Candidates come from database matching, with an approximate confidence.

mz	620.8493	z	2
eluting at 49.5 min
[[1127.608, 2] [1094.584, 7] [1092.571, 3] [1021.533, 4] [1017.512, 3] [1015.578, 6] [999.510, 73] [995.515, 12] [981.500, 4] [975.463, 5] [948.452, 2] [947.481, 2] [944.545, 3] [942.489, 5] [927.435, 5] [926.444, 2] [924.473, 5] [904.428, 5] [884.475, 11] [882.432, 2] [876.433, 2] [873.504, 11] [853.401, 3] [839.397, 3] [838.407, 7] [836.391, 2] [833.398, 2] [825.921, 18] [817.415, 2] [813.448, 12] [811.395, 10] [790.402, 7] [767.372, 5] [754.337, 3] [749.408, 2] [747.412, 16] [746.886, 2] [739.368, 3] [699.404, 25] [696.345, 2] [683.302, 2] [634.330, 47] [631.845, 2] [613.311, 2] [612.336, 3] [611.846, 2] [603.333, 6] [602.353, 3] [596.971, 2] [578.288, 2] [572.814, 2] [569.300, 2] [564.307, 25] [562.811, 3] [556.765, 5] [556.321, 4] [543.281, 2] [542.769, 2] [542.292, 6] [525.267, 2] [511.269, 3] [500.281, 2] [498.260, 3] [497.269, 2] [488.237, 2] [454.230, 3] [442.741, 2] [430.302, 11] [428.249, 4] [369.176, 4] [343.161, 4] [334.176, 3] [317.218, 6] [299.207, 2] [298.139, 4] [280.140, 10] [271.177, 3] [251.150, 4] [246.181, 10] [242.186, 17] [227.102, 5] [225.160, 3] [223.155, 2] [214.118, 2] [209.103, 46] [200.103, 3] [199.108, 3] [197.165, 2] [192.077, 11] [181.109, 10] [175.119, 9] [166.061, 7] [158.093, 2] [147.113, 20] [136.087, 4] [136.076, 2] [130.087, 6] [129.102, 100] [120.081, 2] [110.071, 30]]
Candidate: LKGENPGDIAVK
Confidence in the match: very high, 99%
Modified residues: none; Mass error: +1.4 ppm; Share of listed intensity explained: 48%; Backbone bonds with an ion: 10 of 11; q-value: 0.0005; Neutral mass: 1239.684 Da; Termini: one end was not made by the enzyme; Residues the ladder does not order: G7-D8
Peak identities: 129.102: y1-H2O, 999.510: y10, 699.404: y7, 564.307: y11++, 147.113: y1, 242.186: b2, 813.448: y8, 995.515: b10, 430.302: y4, 811.395: b8, 246.181: y2, 1094.584: b11, 317.218: y3, 130.087: y1-NH3, 542.292: b5, 942.489: y9, 924.473: b9, 428.249: b4, 981.500: y10-H2O, 454.230: b9-NH3++, 225.160: b2-NH3, 612.336: parent-NH3++, 498.260: b10++, 602.353: y6, 525.267: b5-NH3, 611.846: parent-H2O++, 299.207: b3, 1127.608: y11

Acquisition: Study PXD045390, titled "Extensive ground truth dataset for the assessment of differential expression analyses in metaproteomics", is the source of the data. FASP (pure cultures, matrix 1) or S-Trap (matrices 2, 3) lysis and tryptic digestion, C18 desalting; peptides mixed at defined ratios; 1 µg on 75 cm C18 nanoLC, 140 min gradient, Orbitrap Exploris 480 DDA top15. Protease: trypsin. Instrument: Orbitrap Exploris 480, HCD.